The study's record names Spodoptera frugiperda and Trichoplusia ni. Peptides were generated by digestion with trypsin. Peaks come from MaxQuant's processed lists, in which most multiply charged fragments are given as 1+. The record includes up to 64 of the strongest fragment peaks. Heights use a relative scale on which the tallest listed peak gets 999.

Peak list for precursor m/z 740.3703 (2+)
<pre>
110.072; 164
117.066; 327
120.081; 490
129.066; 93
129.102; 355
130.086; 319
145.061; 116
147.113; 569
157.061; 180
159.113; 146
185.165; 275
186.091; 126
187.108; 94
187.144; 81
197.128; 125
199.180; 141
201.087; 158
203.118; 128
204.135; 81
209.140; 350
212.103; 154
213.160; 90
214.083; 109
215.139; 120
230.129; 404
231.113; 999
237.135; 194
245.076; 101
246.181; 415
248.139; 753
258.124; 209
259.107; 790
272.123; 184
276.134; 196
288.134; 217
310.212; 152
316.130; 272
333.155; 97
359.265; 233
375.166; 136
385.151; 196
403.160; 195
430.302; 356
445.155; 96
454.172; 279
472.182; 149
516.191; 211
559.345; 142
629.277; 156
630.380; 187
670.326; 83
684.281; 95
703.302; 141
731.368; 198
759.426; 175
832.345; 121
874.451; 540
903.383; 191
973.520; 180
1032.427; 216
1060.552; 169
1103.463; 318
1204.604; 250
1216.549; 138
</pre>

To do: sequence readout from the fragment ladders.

Precursor record: m/z 740.3703 | charge 2+ | neutral mass 1478.726 Da.

Start at 19.018 (water plus a proton) and follow the y series from the C-terminus:
y1 147.113: +128.095 = K
y2 246.181: +99.068 = V
y3 359.265: +113.084 = L/I
y4 430.302: +71.037 = A
y5 559.345: +129.043 = E
y6 630.380: +71.035 = A
y7 759.426: +129.046 = E
y8 874.451: +115.025 = D
y9 973.520: +99.069 = V
y10 1060.552: +87.032 = S
y12 1204.604: +144.052 = a gap that fits G + S (order open)
Final y -> MH+: 275.13 = a gap that fits F + Q, or K + M(+15.99) (order open)

b-ion series, N-terminus onward, starting at 1.007 (a proton):
b2 276.134: +275.127 = a gap that fits F + Q, or K + M(+15.99) (order open)
b3 333.155: +57.021 = G

The complement of y 1060.552 lies 87.03 from b 333.155: S

Result: {275.127}GSSVDEAEALVK, incomplete where a mass is shown. Each L may be isoleucine.

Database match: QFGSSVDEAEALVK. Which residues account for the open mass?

275.127: QF, 275.127 by calculation
Calculated mass 1478.725 Da; observed 1478.726 Da.

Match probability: 0.99
Annotation:
117.066: int(GS-CO)
120.081: imm(F)
129.102: y1-H2O
130.086: y1-NH3
145.061: int(GS)
147.113: y1
159.113: int(SV-CO)
185.165: int(LV-CO)
187.108: int(SV)
201.087: int(EA)
213.160: int(LV)
245.076: int(DE)
246.181: y2
248.139: a2
258.124: b2-H2O
259.107: b2-NH3
272.123: int(AEA)
276.134: b2
316.130: b3-NH3
333.155: b3
359.265: y3
403.160: b4-NH3
430.302: y4
445.155: int(DEAE)
559.345: y5
630.380: y6
703.302: b7-H2O
731.368: prec-H2O++
759.426: y7
832.345: b8-H2O
874.451: y8
903.383: b9-H2O
973.520: y9
1032.427: b10-H2O
1060.552: y10
1103.463: b11-H2O
1204.604: y12
1216.549: b12-H2O